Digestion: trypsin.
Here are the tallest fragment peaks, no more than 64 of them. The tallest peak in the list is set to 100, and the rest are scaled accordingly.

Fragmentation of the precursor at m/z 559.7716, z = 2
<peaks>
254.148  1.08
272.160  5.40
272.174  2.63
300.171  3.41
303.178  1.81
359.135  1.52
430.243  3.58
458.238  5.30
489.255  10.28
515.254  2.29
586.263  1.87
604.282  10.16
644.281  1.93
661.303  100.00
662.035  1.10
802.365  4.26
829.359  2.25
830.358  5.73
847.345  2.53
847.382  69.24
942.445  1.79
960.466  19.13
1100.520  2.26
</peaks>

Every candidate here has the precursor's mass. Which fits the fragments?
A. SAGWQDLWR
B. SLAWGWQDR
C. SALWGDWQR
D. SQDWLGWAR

Answer: C, SALWGDWQR.

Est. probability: 99%
Marked peaks: 254.148 is b3-18; 272.160 is b3; 272.174 is internal LW-28; 300.171 is internal LW; 303.178 is y2; 359.135 is internal WGD; 430.243 is a4; 458.238 is b4; 489.255 is y3; 604.282 is y4; 644.281 is y5-17; 661.303 is y5; 830.358 is y6-17; 847.382 is y6; 960.466 is y7